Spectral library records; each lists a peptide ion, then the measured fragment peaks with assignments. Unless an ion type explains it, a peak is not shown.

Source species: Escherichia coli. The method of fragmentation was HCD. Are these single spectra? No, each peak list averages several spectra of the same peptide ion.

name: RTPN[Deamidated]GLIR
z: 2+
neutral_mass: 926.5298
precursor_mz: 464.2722
productMz: [112.087, 157.109, 158.093, 175.119, 241.130, 271.177, 335.698, 455.270, 455.761, 458.309, 470.237, 527.258, 573.337, 612.347, 640.343, 670.389, 725.430, 753.424, 771.437]
height: [18, 15, 18, 100, 6, 11, 7, 8, 22, 49, 22, 21, 10, 19, 28, 32, 14, 6, 10]
annotation: ["imm R-NH3", "y1-H2O", "y1-NH3", "y1", "b2-NH3", "y2-NH3", "y6²⁺", "p-H2O²⁺", "p-NH3²⁺", "y4", "b4", "b5", "y5", "a6", "b6", "y6", "a7", "b7", "y7"]
Posterior probability: 99%

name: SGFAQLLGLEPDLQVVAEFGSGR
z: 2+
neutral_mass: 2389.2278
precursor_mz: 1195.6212
productMz: [175.119, 200.103, 232.140, 292.129, 313.187, 345.155, 347.172, 355.234, 363.166, 376.194, 473.215, 474.201, 491.225, 523.262, 576.315, 586.298, 587.284, 604.309, 652.302, 689.399, 699.383, 700.373, 717.394, 723.340, 756.405, 757.398, 774.415, 822.411, 869.485, 887.500, 921.479, 998.529, 1016.541, 1049.538, 1162.622, 1277.652, 1374.703, 1485.735, 1503.745, 1616.831, 1673.853, 1786.934, 1900.020]
height: [9, 6, 2, 15, 5, 3, 3, 2, 12, 9, 5, 5, 13, 14, 6, 9, 11, 23, 6, 4, 6, 5, 11, 15, 6, 4, 10, 12, 4, 7, 7, 3, 7, 6, 20, 5, 100, 7, 43, 17, 73, 32, 11]
annotation: ["y1", "AQ internal", "y2", "b3", "AQL internal", "b4-H2O", "FAQ internal", "QLL internal", "b4", "y4", "b5-H2O", "b5-NH3", "b5", "y5", "a6", "b6-H2O", "b6-NH3", "b6", "y6", "a7", "b7-H2O", "b7-NH3", "b7", "y7", "b8-H2O", "b8-H2O M+1", "b8", "y8", "b9-H2O", "b9", "y9", "b10-H2O", "b10", "y10", "y11", "y12", "y13", "y14-H2O", "y14", "y15", "y16", "y17", "y18"]
Posterior probability: 99%

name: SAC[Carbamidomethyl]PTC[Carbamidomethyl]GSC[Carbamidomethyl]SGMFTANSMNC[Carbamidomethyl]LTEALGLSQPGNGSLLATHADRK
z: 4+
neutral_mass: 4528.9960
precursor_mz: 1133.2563
productMz: [104.053, 120.081, 131.082, 133.043, 159.077, 291.113, 303.215, 319.107, 418.241, 489.278, 499.198, 517.208, 626.338, 659.229, 677.239, 718.884, 727.385, 773.909, 774.403, 798.422, 821.293, 826.430, 882.970, 902.972, 968.025, 981.323, 1003.545, 1068.065, 1068.356, 1107.366, 1118.590, 1125.376, 1168.645, 1175.131, 1238.406, 1246.639, 1255.146, 1256.415, 1303.660, 1312.170, 1377.689, 1403.487, 1404.652, 1421.203, 1436.762, 1469.715, 1478.226, 1513.745, 1564.264, 1564.781, 1651.851, 1821.958]
height: [10, 30, 7, 100, 9, 6, 27, 48, 6, 11, 6, 8, 15, 7, 12, 68, 16, 6, 14, 20, 8, 27, 13, 8, 29, 7, 24, 19, 6, 7, 37, 13, 10, 18, 8, 8, 16, 19, 7, 25, 13, 9, 7, 14, 69, 8, 18, 11, 8, 19, 14, 10]
annotation: ["imm M", "imm F", "a2", "imm C(cam)", "b2", "a3", "y2", "b3", "y3", "y4", "b5-H2O", "b5", "y5", "b6-H2O", "b6", "y14²⁺", "y6", "y15-H2O²⁺", "y15-NH3²⁺", "y7", "b8", "y16²⁺", "y17²⁺", "y18-NH3²⁺", "y19²⁺", "b9", "y20²⁺", "y21²⁺", "b10", "b11-H2O", "y22²⁺", "b11", "y11", "y23²⁺", "b12-H2O", "y24-NH3²⁺", "y24²⁺", "b12", "y25-NH3²⁺", "y25²⁺", "y26²⁺", "b13", "y40³⁺", "y27²⁺", "y14", "y28-NH3²⁺", "y28²⁺", "y29²⁺", "y30²⁺", "y30²⁺ M+1", "y16", "y18"]
Posterior probability: 99%

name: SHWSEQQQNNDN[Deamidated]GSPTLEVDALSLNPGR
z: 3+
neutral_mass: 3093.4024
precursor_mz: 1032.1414
productMz: [212.103, 215.139, 225.098, 229.095, 229.118, 240.098, 243.134, 257.125, 258.108, 312.164, 329.193, 411.177, 426.208, 441.235, 443.236, 498.210, 556.322, 609.242, 627.250, 643.352, 655.330, 741.401, 755.312, 756.437, 827.474, 883.368, 942.501, 1011.429, 1041.567, 1125.476, 1170.612, 1239.509, 1354.539, 1384.735, 1481.800, 1526.578, 1595.613, 1596.607, 1613.630]
height: [13, 15, 65, 7, 16, 31, 12, 9, 8, 33, 80, 40, 20, 29, 44, 15, 31, 12, 13, 100, 10, 9, 24, 45, 84, 24, 94, 21, 69, 10, 57, 8, 12, 14, 56, 7, 12, 15, 18]
annotation: ["NP internal", "TL internal", "b2", "NN internal", "EV internal", "EQ-H2O internal", "LE internal", "QQ internal", "EQ internal", "y3-NH3", "y3", "b3", "y4-NH3", "PTLE internal", "y4", "b4", "y5", "b5-H2O", "b5", "y6", "PTLEVD internal", "y14²⁺", "b6", "y7", "y8", "b7", "y9", "b8", "y10", "b9", "y11", "b10", "b11", "y13", "y14", "b13", "b14-H2O", "b14-NH3", "b14"]
Posterior probability: 98%